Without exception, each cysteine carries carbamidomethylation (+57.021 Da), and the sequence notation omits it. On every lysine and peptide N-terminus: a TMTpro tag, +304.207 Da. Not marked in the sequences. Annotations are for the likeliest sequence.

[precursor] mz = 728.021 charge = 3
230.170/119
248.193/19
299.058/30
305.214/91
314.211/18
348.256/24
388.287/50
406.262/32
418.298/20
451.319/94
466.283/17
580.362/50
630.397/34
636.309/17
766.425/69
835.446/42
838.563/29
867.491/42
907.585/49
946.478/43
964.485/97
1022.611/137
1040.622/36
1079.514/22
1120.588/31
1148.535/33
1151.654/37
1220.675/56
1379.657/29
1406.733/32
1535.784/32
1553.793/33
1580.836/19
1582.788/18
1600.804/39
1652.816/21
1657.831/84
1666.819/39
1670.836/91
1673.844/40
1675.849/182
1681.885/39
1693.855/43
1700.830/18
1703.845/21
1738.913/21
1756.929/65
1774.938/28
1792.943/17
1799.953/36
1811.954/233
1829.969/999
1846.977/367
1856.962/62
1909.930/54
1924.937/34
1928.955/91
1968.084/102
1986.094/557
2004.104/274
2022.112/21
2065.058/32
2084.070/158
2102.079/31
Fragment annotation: y1 (451.319), y2 (580.362), y4 (766.425), b1 (406.262), b2 (838.563), b4 (1120.588), y5-H3PO4 (835.446), y6-H3PO4 (964.485), y7-H3PO4 (1079.514), b3-H3PO4 (907.585), b4-H3PO4 (1022.611), b5-H3PO4 (1151.654), whole tag (305.214)
Putative IDs: {"TKS[Phospho]DES[Phospho]GEEK": "90%"}
Chemical formula: C67[13C]21H149N15[15N]6O37P2 | Calculated monoisotopic mass: 2181.0425 Da | Explained intensity: 15% | Backbone bonds with an ion: 6 of 9 | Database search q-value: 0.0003 | Source protein: La-related protein 1 (Larp1, Q6ZQ58) | Residues: 196-205 | Measured neutral mass: 2181.041 Da

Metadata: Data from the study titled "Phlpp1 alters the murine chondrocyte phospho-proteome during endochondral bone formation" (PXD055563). The sample under study is from Mus musculus. Sample conditions: material: chondrocytes; extract: phosphopeptide enriched (Fe-NTA); fraction: 04. The digesting enzyme was trypsin. The data come from Orbitrap Fusion Lumos.